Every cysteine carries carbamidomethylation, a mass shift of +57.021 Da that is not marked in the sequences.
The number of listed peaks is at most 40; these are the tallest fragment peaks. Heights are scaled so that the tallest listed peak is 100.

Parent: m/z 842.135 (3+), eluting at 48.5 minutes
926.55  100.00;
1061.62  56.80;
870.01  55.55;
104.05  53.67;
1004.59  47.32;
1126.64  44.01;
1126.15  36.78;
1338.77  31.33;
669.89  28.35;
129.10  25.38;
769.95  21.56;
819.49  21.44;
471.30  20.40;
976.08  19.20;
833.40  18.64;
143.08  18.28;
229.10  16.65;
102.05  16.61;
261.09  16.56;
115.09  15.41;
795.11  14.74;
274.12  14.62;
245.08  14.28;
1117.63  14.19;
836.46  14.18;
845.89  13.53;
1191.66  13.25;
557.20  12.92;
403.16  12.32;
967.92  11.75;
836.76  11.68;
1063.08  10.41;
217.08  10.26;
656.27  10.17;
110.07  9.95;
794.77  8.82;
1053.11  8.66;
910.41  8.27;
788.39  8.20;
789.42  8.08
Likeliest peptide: AAMENGVLTVTVPKEEQKKPQVK
Confidence in the match: 0.99
Modified residues: none | Chemical formula: C110H190N30O35S | Backbone bonds with an ion: 11 of 22 | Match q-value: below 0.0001 | Neutral mass: 2523.383 Da | Stretches of unproven order: T11-V12, P13-K19, P20-K23
Assigned peaks: {"imm(E)": 102.05, "imm(M)": 104.05, "a2": 115.09, "y1-H2O": 129.10, "b2": 143.08, "internal-ME": 261.09, "b3": 274.12, "b4": 403.16, "y4": 471.30, "b6-NH3": 557.20, "b7-NH3": 656.27, "y11^2": 669.89, "y13^2": 769.95, "y21^3": 794.77, "y21^3 M+1": 795.11, "y14^2": 819.49, "parent-NH3^3": 836.46, "y15^2": 870.01, "y16^2": 926.55, "y17^2": 976.08, "y18^2": 1004.59, "y19-NH3^2": 1053.11, "y19^2": 1061.62, "y20-NH3^2": 1117.63, "y21^2": 1191.66, "y11": 1338.77}

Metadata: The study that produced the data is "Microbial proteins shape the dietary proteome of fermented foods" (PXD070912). Bead-beating lysis in 5% SDS, S-Trap digestion with trypsin, 1 µg peptides on 75 cm PepMap C18 nanoLC, 140 min gradient, Orbitrap Exploris 480 DDA top-15. Conditions of this sample: material: tempeh; extract: SDS lysate, S-Trap tryptic peptides. Peptides were generated by digestion with trypsin. Spectra were recorded on Orbitrap Exploris 480 using HCD fragmentation.